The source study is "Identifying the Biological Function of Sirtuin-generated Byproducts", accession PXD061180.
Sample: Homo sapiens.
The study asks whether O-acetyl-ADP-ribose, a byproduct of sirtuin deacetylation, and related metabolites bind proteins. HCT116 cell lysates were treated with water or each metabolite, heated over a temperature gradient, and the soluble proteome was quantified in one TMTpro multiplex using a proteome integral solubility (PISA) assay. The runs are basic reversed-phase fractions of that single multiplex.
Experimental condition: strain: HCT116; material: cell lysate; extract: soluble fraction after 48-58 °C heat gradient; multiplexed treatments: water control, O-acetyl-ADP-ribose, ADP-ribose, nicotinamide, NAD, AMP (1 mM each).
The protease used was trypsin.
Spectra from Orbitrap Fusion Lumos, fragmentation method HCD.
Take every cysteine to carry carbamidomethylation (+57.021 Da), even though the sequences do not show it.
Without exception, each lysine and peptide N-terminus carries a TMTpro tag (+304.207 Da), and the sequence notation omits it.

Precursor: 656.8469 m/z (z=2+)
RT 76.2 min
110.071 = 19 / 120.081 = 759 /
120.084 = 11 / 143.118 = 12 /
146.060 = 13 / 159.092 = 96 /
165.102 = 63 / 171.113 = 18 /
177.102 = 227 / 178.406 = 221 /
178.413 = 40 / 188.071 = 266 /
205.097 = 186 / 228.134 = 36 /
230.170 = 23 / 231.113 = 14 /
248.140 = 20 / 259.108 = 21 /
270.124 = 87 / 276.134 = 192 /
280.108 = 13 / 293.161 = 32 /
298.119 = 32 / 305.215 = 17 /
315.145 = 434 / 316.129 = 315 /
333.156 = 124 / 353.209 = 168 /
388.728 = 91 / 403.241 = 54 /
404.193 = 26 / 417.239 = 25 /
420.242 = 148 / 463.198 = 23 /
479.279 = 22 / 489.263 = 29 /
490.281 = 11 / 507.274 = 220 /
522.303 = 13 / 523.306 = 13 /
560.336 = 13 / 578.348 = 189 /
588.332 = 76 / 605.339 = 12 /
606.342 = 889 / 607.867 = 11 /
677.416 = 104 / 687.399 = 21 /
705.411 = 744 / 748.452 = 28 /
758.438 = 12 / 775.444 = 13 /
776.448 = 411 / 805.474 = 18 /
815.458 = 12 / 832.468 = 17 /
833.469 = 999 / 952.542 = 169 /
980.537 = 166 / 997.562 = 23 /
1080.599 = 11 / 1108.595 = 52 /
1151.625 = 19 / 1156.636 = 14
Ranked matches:
#1 DSVVAGFQW (very strong)
PTMs: only the fixed ones
Formula: C55[13C]7H90N12[15N]2O17
Precursor error: +0.7 ppm
Matched intensity: 81%
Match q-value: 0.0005
Source protein: Elongation factor 2 (EEF2, P13639)
Protein positions: 677-685
Organism: Homo sapiens
Specificity: one end was not made by the enzyme
Order not fixed by the main ion series: none
Marked peaks: 120.081 -> F immonium, 143.118 -> internal VA-CO, 159.092 -> W immonium, 171.113 -> internal VA, 205.097 -> y1, 228.134 -> internal VAG, 248.140 -> internal FQ-CO, 276.134 -> internal FQ, 305.215 -> whole tag, 315.145 -> y2-H2O, 316.129 -> y2-NH3, 333.156 -> y2, 404.193 -> internal AGFQ, 420.242 -> b1, 463.198 -> y3-NH3, 479.279 -> a2, 489.263 -> b2-H2O, 507.274 -> b2, 578.348 -> a3, 588.332 -> b3-H2O, 606.342 -> b3, 677.416 -> a4, 687.399 -> b4-H2O, 705.411 -> b4, 748.452 -> a5, 758.438 -> b5-H2O, 776.448 -> b5, 805.474 -> a6, 815.458 -> b6-H2O, 833.469 -> b6, 952.542 -> a7, 980.537 -> b7, 1080.599 -> a8, 1108.595 -> b8